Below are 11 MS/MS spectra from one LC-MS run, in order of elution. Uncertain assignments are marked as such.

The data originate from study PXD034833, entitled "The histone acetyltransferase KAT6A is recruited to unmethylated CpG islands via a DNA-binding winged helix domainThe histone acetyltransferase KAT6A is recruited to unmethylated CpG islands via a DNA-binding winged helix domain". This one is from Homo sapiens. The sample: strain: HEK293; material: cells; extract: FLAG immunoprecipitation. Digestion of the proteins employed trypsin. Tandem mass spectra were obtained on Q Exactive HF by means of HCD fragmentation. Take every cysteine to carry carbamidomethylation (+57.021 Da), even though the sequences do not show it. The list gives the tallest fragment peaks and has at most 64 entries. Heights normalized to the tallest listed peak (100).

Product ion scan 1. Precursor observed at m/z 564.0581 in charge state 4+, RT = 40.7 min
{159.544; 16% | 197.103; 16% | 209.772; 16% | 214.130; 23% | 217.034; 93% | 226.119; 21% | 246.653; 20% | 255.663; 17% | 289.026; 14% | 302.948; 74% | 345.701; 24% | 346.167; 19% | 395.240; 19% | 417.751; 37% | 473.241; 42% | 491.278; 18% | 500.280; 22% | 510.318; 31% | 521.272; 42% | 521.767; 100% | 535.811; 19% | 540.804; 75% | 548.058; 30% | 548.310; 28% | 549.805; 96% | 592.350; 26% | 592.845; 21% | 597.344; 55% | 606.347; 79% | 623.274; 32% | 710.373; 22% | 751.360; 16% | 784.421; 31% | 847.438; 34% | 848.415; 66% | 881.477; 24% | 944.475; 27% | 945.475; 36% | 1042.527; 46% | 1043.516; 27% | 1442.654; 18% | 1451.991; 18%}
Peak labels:
623.274  y5
751.360  y6 +K
848.415  y7 +P
945.475  y8 +P
473.241  y8++
1042.527  y9 +P
521.767  y9++
710.373  y12++ +YTI
214.130  b2 +GR
510.318  b5 +PKA
255.663  b5++
417.751  b8++ +PQV
549.805  b10++ +YT
606.347  b11++ +I
784.421  y7-CH4SO
881.477  y8-CH4SO
197.103  b2-NH3
246.653  b5-H2O++
540.804  b10-H2O++
597.344  b11-H2O++
548.058  parent-CH4SO++++
226.119  PQ internal
548.310  parent-CH4SO++++ M+1
Putative peptide: GRPKAPQVYTIPPPKEQ(+0.98)M(+15.99)AK
Match confidence: 85%

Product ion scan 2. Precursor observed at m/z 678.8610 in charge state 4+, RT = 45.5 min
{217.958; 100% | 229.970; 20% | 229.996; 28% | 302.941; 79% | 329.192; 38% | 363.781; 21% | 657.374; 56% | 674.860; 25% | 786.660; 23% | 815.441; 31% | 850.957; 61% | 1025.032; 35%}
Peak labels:
657.374  y5
329.192  y5++
815.441  b15++
850.957  b16++ +A
Putative peptide: ALLQTHPEAQRAIEAAPQEPEQKR at M+1
Match confidence: 55%

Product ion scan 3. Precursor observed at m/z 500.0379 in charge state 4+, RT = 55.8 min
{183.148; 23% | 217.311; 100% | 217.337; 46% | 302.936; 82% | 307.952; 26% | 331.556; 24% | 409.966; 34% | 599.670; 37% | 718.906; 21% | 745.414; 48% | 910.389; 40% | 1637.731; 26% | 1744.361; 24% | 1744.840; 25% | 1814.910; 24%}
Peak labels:
910.389  y7
745.414  y12++
599.670  y15+++ +PPI
Putative peptide: KAPPIPLKLKPDYWSDK at M+1
Match confidence: 60%

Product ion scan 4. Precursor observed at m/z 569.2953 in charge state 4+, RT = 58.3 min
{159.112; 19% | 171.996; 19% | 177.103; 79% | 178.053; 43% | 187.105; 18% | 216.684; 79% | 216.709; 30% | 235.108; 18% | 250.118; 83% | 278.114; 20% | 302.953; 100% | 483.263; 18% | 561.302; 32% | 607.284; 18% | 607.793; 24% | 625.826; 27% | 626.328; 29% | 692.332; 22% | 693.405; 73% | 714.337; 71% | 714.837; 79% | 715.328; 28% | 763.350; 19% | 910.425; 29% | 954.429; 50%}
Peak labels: no assignments
Putative peptide: none found

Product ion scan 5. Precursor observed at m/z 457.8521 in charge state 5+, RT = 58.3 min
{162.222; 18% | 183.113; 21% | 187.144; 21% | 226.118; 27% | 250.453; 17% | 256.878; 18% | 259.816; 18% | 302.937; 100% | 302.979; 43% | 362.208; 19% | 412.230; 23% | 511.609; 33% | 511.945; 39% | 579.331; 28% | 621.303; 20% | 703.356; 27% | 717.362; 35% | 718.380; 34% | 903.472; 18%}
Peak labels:
412.230  y3 +HQK
703.356  y5 +YQ
903.472  y7 +TV
718.380  y11++
511.609  y12+++ +P
621.303  b5-NH3
511.945  y12+++ M+1
Putative peptide: YQKFALPQYLKTVYQHQK at M+2
Match confidence: 85%

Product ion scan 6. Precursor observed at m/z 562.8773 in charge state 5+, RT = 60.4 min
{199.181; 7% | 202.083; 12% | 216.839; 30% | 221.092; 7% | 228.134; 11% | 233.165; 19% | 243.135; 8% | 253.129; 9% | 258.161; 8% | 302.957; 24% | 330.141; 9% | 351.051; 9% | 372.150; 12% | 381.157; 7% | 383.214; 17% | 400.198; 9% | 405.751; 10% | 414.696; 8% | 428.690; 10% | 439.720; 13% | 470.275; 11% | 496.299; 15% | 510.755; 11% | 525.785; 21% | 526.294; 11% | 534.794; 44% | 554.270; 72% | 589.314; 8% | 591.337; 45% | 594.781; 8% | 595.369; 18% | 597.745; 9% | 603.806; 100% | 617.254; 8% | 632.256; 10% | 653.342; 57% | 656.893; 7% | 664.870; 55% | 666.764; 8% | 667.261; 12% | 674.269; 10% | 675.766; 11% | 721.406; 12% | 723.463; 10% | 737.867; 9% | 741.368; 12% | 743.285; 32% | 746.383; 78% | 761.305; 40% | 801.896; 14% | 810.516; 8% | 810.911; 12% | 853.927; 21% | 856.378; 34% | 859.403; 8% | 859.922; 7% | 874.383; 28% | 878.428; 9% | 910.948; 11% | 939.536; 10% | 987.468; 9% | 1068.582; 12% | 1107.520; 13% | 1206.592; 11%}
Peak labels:
383.214  y3 +HAR
496.299  y4 +L
595.369  y5 +V
723.463  y6 +K
405.751  y7++ +S
939.536  y8 +E
470.275  y8++
1068.582  y9 +E
534.794  y9++
591.337  y10++ +L
664.870  y11++ +F
721.406  y12++ +L
221.092  b2 +YG
597.745  b11++
525.785  y9-H2O++
632.256  b12-H2O++
675.766  b13-H2O++
Putative peptide: YGFNSHQGTSDSSLFLEESKVLHAR at M+1
Match confidence: 98%

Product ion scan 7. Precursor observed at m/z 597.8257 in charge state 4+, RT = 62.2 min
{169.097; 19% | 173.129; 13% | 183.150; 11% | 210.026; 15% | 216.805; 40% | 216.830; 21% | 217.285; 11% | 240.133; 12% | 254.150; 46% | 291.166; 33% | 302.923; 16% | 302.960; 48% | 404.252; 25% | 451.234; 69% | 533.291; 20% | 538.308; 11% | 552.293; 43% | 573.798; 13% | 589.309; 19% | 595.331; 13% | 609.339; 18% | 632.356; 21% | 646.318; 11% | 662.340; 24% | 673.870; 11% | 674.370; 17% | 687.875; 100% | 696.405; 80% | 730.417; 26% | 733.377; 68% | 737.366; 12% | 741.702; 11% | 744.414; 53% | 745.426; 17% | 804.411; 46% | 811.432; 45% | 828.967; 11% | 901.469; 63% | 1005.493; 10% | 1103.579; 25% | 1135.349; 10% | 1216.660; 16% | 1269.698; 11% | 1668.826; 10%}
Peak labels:
291.166  y3 +SGK
404.252  y4 +I
533.291  y5 +E
662.340  y6 +E
733.377  y7 +A
804.411  y8 +A
901.469  y9 +P
451.234  y9++
595.331  b11++
687.875  b13++ +GQ
744.414  b14++ +L
254.150  b3-H2O
169.097  PA internal
240.133  PAA internal
Putative peptide: ASIPLKDIHVN(+0.98)GQLPAAEEISGK
Match confidence: 65%

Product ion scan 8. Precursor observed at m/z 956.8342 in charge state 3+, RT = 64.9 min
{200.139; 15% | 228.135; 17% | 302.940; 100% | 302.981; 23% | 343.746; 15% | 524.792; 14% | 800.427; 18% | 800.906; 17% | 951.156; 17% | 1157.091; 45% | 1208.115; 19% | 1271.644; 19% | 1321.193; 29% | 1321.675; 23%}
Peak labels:
800.427  y8
800.906  y15++
1157.091  y22++
1271.644  y24++ +QT
1321.193  y25++ +V
228.135  b2 +QV
200.139  a2
951.156  parent-NH3+++
Putative peptide: QVVQTPNTVLSTPFRTPSN(+0.98)GAEGLTPR
Match confidence: 60%

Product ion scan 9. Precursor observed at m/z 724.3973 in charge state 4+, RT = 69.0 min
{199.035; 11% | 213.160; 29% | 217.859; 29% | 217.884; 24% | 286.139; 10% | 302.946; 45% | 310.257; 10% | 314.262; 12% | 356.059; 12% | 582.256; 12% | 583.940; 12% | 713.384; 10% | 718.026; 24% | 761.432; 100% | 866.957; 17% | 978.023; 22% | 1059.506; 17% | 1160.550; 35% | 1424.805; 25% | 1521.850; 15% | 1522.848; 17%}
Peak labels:
1424.805  y13
1521.850  y14 +P
761.432  y14++
213.160  b2 +VI
1522.848  y14 M+1
Putative peptide: VISTTDAERQAVTPPGLQEAINDLVKK at M+1
Match confidence: 60%

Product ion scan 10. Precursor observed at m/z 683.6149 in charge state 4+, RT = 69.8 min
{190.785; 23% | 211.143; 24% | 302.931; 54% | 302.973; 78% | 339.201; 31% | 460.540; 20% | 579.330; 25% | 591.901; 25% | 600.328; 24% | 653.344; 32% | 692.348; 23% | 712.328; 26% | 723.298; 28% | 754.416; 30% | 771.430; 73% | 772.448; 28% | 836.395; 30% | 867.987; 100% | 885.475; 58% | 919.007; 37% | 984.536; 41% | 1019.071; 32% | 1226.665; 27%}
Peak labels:
771.430  y7
885.475  y8 +N
984.536  y9 +V
1226.665  y11 +EI
867.987  y16++
754.416  y7-NH3
211.143  PL internal
339.201  PLQ internal
Putative peptide: SSGTASSVAFTPLQGLEIVNPQAAEKK at M+1
Match confidence: 60%

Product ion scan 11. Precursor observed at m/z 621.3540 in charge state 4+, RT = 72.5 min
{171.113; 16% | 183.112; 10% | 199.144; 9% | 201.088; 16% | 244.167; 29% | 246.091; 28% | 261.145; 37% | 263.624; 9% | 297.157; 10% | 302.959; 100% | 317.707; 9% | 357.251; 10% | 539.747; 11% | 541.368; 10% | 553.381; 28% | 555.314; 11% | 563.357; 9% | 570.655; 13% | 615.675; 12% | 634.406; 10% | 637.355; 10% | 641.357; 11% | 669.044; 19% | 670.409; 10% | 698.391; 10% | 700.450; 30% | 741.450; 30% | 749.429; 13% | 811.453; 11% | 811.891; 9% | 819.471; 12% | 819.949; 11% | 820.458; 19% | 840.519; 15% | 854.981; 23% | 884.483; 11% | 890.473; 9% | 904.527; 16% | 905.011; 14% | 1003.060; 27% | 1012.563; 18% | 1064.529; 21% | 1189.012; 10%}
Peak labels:
244.167  y2 +PK
357.251  y3 +L
541.368  y5 +AI
670.409  y6 +E
741.450  y7 +A
840.519  y8 +V
246.091  b2 +MN
641.357  b6
Putative peptide: MNIGKPNAKDIADVTAVAEAILPK at M+3
Match confidence: 85%